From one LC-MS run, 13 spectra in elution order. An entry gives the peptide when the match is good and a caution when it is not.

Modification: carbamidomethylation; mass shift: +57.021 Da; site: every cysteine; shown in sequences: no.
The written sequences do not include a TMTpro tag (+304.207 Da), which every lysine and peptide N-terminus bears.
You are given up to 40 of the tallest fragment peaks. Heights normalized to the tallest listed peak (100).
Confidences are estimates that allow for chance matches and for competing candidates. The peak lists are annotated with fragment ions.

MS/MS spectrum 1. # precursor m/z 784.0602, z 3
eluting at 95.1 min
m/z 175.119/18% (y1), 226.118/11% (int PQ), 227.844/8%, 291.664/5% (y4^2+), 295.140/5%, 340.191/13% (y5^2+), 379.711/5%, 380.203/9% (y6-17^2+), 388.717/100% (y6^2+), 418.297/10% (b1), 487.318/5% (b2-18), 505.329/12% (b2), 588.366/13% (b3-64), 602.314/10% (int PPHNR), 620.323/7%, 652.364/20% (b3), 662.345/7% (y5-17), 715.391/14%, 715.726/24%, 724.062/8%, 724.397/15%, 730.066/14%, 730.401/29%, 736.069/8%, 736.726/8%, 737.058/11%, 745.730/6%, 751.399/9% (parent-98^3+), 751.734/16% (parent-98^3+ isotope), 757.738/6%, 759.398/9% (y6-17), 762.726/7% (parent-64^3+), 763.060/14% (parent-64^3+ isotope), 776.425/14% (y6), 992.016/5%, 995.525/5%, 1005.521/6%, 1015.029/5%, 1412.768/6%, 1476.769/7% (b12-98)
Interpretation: LSM(ox)PQSAAVSTT(ph)PPHNRR (likely, 70%) / LSM(ox)PQS(ph)AAVSTTPPHNRR (unlikely, 10%) / LSM(ox)PQSAAVS(ph)TTPPHNRR (unlikely, 5%)
Protein match: Ral GTPase-activating protein subunit beta (RALGAPB, Q86X10)

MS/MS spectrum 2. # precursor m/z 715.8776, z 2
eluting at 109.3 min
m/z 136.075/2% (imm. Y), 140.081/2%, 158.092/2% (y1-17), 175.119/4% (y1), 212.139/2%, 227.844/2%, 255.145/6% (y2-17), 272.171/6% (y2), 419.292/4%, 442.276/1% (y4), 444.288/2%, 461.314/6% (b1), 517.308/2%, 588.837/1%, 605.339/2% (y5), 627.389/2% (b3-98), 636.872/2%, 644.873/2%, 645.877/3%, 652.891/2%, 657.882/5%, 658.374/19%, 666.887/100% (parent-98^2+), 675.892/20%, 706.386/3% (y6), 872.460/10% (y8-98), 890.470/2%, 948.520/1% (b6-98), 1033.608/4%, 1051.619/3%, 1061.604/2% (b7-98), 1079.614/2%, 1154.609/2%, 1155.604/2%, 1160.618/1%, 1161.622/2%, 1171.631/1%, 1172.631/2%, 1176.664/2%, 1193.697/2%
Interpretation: RPS(ph)TYGIPR (confident, 98%)
Monoisotopic mass: 1429.7404 Da; Intensity explained: 62%; Protein match: General transcription factor II-I (GTF2I, P78347)

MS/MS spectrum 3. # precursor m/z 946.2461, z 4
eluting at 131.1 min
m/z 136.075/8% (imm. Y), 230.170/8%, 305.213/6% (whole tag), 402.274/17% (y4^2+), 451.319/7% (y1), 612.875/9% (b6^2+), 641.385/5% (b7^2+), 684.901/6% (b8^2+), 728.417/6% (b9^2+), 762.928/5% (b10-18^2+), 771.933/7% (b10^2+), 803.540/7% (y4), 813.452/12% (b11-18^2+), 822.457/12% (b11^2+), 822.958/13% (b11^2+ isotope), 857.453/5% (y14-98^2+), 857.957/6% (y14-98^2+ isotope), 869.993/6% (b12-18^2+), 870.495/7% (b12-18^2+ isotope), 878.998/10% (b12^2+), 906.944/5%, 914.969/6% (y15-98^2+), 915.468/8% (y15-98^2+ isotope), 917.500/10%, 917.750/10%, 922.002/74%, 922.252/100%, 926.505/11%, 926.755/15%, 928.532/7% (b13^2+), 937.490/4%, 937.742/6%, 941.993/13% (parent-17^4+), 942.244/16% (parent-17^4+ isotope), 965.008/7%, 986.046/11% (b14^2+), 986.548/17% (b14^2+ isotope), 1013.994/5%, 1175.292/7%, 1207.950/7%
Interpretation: KVTGTEGSSSTLVDYTSTSSTGGS(ph)PVRK (possible, 45%) / KVTGTEGSSSTLVDYTS(ph)TSSTGGSPVRK (unlikely, 10%) / KVTGTEGSSSTLVDYTSTS(ph)STGGSPVRK (unlikely, 10%) / KVTGTEGSSSTLVDYTSTSS(ph)TGGSPVRK (unlikely, 10%)

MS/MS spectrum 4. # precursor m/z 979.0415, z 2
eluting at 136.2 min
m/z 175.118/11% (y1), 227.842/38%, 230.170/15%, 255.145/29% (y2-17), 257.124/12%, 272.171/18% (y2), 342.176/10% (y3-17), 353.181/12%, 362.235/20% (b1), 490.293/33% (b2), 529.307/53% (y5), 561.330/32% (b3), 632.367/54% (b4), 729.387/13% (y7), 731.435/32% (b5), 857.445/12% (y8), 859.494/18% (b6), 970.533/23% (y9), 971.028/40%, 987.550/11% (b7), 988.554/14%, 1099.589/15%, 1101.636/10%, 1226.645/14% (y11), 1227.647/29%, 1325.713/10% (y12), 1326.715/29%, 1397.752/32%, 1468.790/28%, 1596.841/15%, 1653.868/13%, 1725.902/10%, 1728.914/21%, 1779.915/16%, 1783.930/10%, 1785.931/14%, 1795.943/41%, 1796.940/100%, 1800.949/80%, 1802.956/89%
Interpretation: GQAAVQQLQAEGLSPR (confident, 99%)
Monoisotopic mass: 1956.0713 Da; Intensity explained: 37%

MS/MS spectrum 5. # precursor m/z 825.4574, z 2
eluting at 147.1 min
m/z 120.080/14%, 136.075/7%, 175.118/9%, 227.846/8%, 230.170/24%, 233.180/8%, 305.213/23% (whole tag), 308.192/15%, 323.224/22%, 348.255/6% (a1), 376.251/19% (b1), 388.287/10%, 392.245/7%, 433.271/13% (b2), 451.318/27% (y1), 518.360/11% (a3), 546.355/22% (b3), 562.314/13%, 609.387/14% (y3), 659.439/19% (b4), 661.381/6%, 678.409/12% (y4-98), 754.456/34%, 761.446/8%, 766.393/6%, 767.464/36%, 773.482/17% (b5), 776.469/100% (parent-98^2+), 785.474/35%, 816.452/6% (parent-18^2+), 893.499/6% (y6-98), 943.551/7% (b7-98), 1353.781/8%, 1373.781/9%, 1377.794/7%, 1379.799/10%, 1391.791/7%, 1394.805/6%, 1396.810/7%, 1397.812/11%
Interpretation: AGLLNTS(ph)GTK (probable, 95%)
Monoisotopic mass: 1648.9046 Da; Intensity explained: 48%; Protein match: Protein VAC14 homolog (VAC14, Q08AM6)

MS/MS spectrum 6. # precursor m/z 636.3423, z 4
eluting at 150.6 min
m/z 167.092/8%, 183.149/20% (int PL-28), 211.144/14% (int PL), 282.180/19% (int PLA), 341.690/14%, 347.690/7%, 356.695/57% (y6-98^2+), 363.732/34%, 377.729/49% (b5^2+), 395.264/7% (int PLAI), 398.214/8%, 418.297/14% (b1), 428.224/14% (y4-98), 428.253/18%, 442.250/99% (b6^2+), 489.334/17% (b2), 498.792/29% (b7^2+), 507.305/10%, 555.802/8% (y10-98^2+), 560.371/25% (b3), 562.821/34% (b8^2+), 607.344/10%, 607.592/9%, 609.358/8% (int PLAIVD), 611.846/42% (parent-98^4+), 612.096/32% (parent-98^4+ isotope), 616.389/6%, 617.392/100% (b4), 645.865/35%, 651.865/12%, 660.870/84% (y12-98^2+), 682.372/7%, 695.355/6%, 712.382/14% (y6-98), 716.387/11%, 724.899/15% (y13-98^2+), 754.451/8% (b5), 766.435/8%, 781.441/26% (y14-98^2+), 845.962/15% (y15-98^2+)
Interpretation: LAAGHELQPLAIVDQRPS(ph)SR (possible, 60%) / LAAGHELQPLAIVDQRPSS(ph)R (possible, 40%)
Protein match: Gap junction alpha-1 protein (GJA1, P17302)

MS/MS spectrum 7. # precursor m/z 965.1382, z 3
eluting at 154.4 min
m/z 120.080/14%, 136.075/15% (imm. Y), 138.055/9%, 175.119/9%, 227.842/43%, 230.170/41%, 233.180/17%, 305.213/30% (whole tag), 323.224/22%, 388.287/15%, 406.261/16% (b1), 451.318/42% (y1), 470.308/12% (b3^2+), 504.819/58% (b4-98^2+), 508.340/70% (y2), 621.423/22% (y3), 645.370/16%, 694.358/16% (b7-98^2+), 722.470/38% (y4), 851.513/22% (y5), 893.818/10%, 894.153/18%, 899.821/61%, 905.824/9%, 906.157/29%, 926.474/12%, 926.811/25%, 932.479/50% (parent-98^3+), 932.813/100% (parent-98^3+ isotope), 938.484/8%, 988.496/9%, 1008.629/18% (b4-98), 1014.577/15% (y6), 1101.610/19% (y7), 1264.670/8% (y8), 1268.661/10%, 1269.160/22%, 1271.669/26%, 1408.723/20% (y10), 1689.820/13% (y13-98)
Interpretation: TTKS(ph)PS(ph)DSGYSYETIGK (confident, 98%)
Monoisotopic mass: 2892.4017 Da; Intensity explained: 58%; Protein match: Microtubule-associated protein 1B (MAP1B, P46821)

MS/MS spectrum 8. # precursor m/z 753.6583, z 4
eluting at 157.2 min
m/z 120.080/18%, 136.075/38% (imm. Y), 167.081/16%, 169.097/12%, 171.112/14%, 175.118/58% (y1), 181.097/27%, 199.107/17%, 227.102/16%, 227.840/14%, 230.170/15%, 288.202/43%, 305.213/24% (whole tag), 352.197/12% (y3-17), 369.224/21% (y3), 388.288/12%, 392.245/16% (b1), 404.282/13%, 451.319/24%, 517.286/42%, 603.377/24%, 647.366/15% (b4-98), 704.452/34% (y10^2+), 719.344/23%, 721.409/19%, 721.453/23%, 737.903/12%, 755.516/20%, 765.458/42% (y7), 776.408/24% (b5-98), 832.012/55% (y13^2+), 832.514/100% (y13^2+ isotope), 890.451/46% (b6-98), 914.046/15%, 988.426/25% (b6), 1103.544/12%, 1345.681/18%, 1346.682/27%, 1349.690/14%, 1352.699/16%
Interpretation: SVS(ph)SENPTYPSAPLKPVTVPPR (possible, 55%) / SVSS(ph)ENPTYPSAPLKPVTVPPR (unlikely, 30%)
Protein match: SH3 domain-containing protein 19 (SH3D19, Q5HYK7)

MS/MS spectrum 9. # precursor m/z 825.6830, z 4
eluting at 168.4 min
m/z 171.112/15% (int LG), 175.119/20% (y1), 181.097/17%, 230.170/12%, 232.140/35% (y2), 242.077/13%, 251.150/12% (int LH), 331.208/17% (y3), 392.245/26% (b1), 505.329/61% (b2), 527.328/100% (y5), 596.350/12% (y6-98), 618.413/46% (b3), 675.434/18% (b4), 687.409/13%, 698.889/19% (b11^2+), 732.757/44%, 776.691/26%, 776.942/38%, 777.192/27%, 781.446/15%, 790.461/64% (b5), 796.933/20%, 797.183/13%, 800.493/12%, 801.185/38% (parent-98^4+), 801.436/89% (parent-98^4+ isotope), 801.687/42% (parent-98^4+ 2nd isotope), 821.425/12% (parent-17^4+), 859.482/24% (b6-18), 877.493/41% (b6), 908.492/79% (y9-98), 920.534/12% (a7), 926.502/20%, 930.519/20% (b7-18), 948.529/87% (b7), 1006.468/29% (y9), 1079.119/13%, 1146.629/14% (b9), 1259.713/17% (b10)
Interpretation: SLLGDSAPTLHLNKGT(ph)PSQS(ph)PVVGR (confident, 98%)
Monoisotopic mass: 3298.6973 Da; Intensity explained: 77%; Protein match: Arf-GAP domain and FG repeat-containing protein 1 (AGFG1, P52594)

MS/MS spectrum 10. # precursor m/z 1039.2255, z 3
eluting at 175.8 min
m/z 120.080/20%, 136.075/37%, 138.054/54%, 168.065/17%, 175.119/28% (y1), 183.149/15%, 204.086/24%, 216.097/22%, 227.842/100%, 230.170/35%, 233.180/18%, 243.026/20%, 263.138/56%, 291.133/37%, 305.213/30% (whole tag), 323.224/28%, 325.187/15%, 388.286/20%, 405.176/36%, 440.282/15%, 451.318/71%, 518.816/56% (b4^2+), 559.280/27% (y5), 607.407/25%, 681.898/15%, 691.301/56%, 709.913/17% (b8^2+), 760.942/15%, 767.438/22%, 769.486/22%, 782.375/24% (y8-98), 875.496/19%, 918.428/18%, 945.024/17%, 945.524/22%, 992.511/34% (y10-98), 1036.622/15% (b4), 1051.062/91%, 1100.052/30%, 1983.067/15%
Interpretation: SKPDPEVGPLLGVQPLPGS(ph)PTADR (probable, 90%)
Monoisotopic mass: 3114.6612 Da; Intensity explained: 19%; Protein match: Zinc finger and BTB domain-containing protein 3 (ZBTB3, Q9H5J0)

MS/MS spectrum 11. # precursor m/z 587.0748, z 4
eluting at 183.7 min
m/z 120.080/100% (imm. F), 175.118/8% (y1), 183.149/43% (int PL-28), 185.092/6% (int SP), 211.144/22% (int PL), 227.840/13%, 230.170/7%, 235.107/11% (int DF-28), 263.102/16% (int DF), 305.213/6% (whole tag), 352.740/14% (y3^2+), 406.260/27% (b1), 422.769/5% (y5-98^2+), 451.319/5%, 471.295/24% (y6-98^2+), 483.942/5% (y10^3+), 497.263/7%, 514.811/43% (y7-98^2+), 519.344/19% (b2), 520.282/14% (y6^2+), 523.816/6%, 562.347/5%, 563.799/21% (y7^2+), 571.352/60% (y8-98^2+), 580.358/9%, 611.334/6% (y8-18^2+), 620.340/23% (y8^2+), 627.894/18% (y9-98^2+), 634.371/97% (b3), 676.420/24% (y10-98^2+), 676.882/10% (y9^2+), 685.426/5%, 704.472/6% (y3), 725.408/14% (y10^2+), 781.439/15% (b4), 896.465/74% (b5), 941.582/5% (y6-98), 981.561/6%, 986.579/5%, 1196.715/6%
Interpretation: TLDFDPLLSPAS(ph)PKR (confident, 99%)
Monoisotopic mass: 2344.2689 Da; Intensity explained: 91%; Protein match: Akirin-2 (AKIRIN2, Q53H80)

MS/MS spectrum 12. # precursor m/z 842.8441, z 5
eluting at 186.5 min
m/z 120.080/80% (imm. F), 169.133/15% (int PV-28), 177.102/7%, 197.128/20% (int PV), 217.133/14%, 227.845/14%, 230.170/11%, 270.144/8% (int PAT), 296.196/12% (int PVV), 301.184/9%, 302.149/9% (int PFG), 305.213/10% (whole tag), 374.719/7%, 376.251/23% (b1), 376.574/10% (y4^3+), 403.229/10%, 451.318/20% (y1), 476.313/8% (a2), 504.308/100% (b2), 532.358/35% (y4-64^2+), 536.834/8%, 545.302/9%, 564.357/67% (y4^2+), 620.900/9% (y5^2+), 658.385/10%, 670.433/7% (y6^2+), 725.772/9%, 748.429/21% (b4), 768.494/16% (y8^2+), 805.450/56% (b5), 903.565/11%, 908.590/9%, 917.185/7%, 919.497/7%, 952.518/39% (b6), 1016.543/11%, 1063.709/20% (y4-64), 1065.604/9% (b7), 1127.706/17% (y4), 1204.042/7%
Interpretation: AQPFGFIDS(ph)DTDAEEERIPATPVVIPM(ox)KK (possible, 40%) / AQPFGFIDSDTDAEEERIPAT(ph)PVVIPM(ox)KK (possible, 40%) / AQPFGFIDSDT(ph)DAEEERIPATPVVIPM(ox)KK (unlikely, 10%)
Protein match: Mediator of DNA damage checkpoint protein 1 (MDC1, Q14676)

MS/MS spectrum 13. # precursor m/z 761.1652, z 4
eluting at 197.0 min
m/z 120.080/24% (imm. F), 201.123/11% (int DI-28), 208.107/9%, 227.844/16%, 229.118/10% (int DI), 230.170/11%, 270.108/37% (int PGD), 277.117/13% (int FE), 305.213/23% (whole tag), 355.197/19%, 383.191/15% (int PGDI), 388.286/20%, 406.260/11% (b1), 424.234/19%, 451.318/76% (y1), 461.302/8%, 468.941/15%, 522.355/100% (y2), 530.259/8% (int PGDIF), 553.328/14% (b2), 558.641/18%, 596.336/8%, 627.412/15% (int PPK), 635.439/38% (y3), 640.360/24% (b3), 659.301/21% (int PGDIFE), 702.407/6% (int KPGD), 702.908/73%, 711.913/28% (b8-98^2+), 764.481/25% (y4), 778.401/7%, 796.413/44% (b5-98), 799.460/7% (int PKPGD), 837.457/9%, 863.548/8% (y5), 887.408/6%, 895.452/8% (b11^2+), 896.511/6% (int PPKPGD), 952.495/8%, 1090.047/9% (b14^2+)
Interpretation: TFSSS(ph)PPKPGDIFEVELAK (possible, 55%) / TFSS(ph)SPPKPGDIFEVELAK (possible, 40%)
Protein match: Tyrosine-protein phosphatase non-receptor type 13 (PTPN13, Q12923)

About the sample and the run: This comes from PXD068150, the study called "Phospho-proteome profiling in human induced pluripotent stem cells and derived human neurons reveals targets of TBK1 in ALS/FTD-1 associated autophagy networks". The sample under study is from Homo sapiens. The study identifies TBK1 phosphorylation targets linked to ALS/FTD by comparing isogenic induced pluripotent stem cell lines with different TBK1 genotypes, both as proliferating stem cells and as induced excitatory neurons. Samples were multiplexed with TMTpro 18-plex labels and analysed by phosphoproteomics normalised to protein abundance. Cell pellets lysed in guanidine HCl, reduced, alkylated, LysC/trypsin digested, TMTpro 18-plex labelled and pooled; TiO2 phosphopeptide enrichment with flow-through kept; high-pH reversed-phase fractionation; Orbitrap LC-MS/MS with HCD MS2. Sample conditions: method: TMTpro 18-plex, Orbitrap HCD MS2. Digestion of the proteins employed trypsin. Precursor fragmentation: HCD.